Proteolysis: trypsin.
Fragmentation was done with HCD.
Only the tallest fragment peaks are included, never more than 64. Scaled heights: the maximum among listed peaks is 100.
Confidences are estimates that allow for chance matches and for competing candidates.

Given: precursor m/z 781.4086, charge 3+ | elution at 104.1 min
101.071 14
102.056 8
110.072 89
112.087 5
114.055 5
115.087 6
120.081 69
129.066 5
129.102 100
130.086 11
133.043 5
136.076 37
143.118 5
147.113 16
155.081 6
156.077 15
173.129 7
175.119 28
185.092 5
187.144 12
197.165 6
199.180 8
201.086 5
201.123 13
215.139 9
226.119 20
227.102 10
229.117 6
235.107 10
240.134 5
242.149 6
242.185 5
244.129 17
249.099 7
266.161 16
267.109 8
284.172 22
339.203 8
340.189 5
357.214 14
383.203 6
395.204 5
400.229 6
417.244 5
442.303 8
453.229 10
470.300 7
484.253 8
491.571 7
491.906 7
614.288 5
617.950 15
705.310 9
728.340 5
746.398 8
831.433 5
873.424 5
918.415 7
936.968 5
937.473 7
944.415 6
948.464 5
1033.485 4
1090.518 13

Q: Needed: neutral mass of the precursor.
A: Neutral mass = 3 × (m/z − 1.00728) = 2341.204 Da.

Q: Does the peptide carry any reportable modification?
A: No reportable modification.

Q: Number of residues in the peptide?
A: It contains 20 residues.

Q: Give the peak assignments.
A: 147.113: y1, 284.172: y2, 484.253: y4, 831.433: y7, 1033.485: y9, 1090.518: y10, 614.288: y11(2+), 936.968: y16(2+), 244.129: b2, 357.214: b3, 470.300: b4, 129.102: y1-H2O, 130.086: y1-NH3, 266.161: y2-H2O, 395.204: y3-H2O, 226.119: b2-H2O, 227.102: b2-NH3, 114.055: b2-NH3(2+), 339.203: b3-H2O, 340.189: b3-NH3, 442.303: a4, 201.086: int(AE), 201.123: int(DI-CO), 229.117: int(DI), 235.107: int(SF), 242.149: int(LQ), 242.185: int(IK), 249.099: int(EH-H2O), 267.109: int(EH), 101.071: imm. Q, 102.056: imm. E, 110.072: imm. H, 120.081: imm. F, 937.473: y16(2+) 13C

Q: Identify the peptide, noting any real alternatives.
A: KDIIKFLQEHGSDSFLAEHK (confident, 99%)

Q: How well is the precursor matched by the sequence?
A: The expected m/z is 781.4095, making the error -1.1 ppm.

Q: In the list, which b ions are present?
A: b2, b3 and b4.

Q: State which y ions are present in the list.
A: y1, y2, y4, y7, y9, y10, y11 and y16.